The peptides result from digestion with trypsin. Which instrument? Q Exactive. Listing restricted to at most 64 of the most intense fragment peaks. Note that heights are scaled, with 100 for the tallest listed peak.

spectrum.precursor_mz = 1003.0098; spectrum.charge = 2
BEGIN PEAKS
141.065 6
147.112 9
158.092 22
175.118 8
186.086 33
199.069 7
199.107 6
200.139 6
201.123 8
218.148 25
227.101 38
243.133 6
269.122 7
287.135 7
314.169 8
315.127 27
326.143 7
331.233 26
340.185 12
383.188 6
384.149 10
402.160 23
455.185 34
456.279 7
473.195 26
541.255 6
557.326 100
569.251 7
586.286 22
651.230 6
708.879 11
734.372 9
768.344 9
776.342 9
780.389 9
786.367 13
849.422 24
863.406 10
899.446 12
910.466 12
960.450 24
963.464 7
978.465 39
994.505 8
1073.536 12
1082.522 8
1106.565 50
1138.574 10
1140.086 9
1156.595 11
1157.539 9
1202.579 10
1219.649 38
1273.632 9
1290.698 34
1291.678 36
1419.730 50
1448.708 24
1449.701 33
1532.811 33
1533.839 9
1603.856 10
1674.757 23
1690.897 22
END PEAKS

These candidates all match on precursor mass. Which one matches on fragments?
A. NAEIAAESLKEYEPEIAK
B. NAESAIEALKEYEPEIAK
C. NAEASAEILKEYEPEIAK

B, which is NAESAIEALKEYEPEIAK. Count of matched b and y ions: 17 for A, 24 for B and 19 for C.

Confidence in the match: firm, 99%
Interpreted peaks:
m/z 557.326: y5
m/z 1106.565: y9
m/z 1419.730: y12
m/z 978.465: y8
m/z 1219.649: y10
m/z 227.101: int EP
m/z 1290.698: y11
m/z 455.185: b5-H2O
m/z 186.086: b2
m/z 1449.701: b13 M+1
m/z 1532.811: y13
m/z 315.127: b3
m/z 473.195: b5
m/z 331.233: y3
m/z 218.148: y2
m/z 960.450: y8-H2O
m/z 1448.708: b13
m/z 849.422: y7
m/z 402.160: b4
m/z 1674.757: b15
m/z 158.092: a2
m/z 586.286: b6
m/z 1690.897: y15
m/z 786.367: b8
m/z 910.466: y16 2+
m/z 899.446: b9
m/z 340.185: int PEI
m/z 1156.595: b11
m/z 1138.574: b11-H2O
m/z 1603.856: y14
m/z 384.149: b4-H2O
m/z 768.344: b8-H2O
m/z 147.112: y1
m/z 314.169: int AIE
m/z 994.505: precursor-NH3 2+
m/z 201.123: y2-NH3
m/z 569.251: b6-NH3
m/z 287.135: a3
m/z 243.133: int IE
m/z 200.139: y2-H2O
m/z 199.107: int EP-CO